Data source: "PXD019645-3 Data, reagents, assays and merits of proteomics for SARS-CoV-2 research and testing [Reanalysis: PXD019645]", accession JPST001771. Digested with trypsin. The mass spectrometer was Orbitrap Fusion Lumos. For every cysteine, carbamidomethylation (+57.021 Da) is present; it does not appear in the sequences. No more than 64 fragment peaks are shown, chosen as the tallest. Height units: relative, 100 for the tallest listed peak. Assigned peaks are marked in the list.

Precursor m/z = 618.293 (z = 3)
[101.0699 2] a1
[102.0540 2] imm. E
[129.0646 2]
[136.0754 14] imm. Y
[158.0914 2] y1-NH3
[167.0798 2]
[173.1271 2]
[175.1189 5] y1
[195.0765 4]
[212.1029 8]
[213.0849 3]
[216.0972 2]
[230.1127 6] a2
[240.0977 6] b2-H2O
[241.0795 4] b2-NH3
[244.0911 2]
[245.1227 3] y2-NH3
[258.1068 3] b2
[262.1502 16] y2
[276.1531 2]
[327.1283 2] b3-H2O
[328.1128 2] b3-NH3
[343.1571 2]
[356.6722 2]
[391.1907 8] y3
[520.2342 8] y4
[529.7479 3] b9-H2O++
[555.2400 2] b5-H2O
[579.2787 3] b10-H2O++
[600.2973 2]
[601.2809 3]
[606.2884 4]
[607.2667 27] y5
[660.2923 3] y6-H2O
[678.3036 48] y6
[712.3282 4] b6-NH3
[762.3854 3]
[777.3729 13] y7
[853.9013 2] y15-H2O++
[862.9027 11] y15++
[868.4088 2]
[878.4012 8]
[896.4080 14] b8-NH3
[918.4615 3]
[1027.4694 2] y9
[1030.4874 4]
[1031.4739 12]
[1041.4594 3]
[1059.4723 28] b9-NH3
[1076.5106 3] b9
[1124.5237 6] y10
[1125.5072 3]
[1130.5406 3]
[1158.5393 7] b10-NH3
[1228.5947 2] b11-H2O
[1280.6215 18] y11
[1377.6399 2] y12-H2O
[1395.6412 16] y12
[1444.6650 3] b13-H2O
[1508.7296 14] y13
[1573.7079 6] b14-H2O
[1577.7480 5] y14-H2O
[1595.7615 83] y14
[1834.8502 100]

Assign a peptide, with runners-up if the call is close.
QESLDRPSYVASEESR
Confidence: 99%

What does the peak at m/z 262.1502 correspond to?
The ion y2 accounts for m/z 262.1502: the last 2 residues (SR), charge 1+.

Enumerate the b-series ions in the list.
b2 and b9.

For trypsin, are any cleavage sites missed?
Zero.